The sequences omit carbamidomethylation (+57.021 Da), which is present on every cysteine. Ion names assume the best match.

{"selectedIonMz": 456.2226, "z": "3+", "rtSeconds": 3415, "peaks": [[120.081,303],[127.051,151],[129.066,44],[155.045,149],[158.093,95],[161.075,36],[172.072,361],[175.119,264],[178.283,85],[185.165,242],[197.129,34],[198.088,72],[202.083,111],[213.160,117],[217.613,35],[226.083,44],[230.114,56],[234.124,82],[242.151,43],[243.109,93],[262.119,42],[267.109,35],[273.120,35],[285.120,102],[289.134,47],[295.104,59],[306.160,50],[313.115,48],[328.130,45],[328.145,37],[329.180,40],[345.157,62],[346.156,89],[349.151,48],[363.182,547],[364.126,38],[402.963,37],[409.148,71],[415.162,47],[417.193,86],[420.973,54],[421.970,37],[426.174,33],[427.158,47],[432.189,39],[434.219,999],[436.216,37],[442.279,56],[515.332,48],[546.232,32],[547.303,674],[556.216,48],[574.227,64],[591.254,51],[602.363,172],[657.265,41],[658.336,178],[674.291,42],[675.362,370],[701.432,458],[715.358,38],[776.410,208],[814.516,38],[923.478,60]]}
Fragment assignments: 120.081 imm(F), 129.066 AG internal, 155.045 b2-NH3, 158.093 y1-NH3, 172.072 b2, 175.119 y1, 202.083 SN internal, 217.613 y4^2, 226.083 b3-NH3, 230.114 TQ internal, 234.124 NF-CO internal, 242.151 QL internal, 243.109 b3, 262.119 NF internal, 273.120 NAS internal, 289.134 y2-NH3, 306.160 y2, 313.115 b4-NH3, 346.156 y3-NH3, 349.151 SNF internal, 363.182 y3, 417.193 y4-NH3, 426.174 b5-H2O, 427.158 b5-NH3, 434.219 y4, 547.303 y5, 574.227 b6-NH3, 591.254 b6, 658.336 y6-NH3, 674.291 b7-H2O, 675.362 y6, 776.410 y7, 923.478 y8
Ranked matches:
#1 GNASNFTQLAGMR (0.99)
Mods: none
Elemental formula: C56H91N19O19S
Error: +0.0 ppm
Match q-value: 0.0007

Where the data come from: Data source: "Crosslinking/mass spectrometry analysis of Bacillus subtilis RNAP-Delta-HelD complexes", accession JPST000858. Experimental condition: organism: Bacillus subtilis; material: purified RNA polymerase complex; genotype: RNAP from helD and rpoE (delta) deletion strain; treatment: delta added; extract: unfractionated digest (10%). The protease used was trypsin. Measurements were performed with Orbitrap Fusion Lumos as the instrument.